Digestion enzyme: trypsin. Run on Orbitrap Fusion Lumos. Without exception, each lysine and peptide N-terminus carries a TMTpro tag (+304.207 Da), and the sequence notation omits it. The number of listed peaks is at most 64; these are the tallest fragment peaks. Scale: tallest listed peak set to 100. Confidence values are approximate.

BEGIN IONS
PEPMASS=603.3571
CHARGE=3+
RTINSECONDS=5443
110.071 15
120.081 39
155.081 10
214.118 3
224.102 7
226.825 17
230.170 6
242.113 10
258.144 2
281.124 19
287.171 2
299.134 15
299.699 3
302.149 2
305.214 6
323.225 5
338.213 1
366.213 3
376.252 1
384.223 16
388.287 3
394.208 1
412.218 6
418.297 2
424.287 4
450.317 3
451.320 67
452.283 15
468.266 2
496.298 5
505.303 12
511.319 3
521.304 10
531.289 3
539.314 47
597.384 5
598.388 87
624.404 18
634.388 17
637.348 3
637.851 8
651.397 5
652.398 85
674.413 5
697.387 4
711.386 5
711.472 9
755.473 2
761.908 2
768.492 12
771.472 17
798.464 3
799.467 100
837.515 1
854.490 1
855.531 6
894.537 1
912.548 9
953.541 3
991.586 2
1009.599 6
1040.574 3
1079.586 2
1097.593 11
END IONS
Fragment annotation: 451.320 y1 | 598.388 y2 | 299.699 y2++ | 711.472 y3 | 768.492 y4 | 855.531 y5 | 912.548 y6 | 1009.599 y7 | 505.303 y7++ | 452.283 b1 | 539.314 b2 | 652.398 b3 | 799.467 b4 | 953.541 b6 | 1040.574 b7 | 1097.593 b8 | 837.515 y5-H2O | 894.537 y6-H2O | 991.586 y7-H2O | 496.298 y7-H2O++ | 521.304 b2-H2O | 634.388 b3-H2O | 1079.586 b8-H2O | 424.287 a1 | 511.319 a2 | 624.404 a3 | 771.472 a4 | 155.081 int PG | 224.102 int PGS-H2O | 242.113 int PGS | 258.144 int SGL | 299.134 int PGSG | 302.149 int FPG | 412.218 int PGSGL | 120.081 imm F | 305.214 tag ion
Suggested sequence: FSIFPGSGLFK
Probability: 99%
Close rivals: none
Modified residues: only the fixed ones | Chemical formula: C76[13C]14H136N14[15N]4O20 | Theoretical neutral mass: 1807.0529 Da | Share of listed intensity explained: 82% | Backbone bonds with an ion: 10 of 10 | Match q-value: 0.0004 | Order not shown by the fragments: none